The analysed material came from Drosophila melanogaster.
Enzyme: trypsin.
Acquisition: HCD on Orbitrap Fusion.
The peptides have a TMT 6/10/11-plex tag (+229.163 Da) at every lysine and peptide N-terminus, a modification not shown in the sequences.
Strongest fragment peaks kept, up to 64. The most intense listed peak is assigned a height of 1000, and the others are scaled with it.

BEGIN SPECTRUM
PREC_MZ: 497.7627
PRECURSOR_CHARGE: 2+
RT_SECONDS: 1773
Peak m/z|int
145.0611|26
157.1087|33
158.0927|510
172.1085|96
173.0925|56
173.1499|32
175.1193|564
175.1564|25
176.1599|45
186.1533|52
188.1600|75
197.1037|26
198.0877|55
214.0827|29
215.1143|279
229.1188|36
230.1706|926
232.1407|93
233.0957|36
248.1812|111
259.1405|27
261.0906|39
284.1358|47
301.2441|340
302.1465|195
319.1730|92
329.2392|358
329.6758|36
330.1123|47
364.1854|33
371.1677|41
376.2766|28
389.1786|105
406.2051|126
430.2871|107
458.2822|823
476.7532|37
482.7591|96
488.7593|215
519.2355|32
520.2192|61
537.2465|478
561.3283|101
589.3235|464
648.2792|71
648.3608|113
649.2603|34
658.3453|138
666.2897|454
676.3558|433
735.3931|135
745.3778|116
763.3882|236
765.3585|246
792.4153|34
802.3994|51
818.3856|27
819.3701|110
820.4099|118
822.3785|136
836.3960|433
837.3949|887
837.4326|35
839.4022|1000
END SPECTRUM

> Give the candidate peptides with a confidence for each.
#1 VEMSSGR | 99%

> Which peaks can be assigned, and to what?
145.06: SG internal; 157.11: y1-H2O; 158.09: y1-NH3; 175.12: y1; 215.11: y2-NH3; 230.17: whole tag; 232.14: y2; 233.10: EM-CO internal; 261.09: EM internal; 301.24: a1; 302.15: y3-NH3; 319.17: y3; 329.24: b1; 389.18: y4-NH3; 406.21: y4; 430.29: a2; 458.28: b2; 488.76: prec-H2O++; 519.24: y5-H2O; 520.22: y5-NH3; 537.25: y5; 561.33: a3; 589.32: b3; 648.28: y6-H2O; 648.36: a4; 649.26: y6-NH3; 658.35: b4-H2O; 666.29: y6; 676.36: b4; 735.39: a5; 745.38: b5-H2O; 763.39: b5; 792.42: a6; 802.40: b6-H2O; 820.41: b6

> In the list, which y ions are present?
y1, y2, y3, y4, y5 and y6.

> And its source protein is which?
RNA-binding protein 1 (Rbp1, Q02427), residues 79 to 85; the same sequence is also encoded elsewhere (other genes: 4).

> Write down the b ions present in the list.
b1, b2, b3, b4, b5 and b6.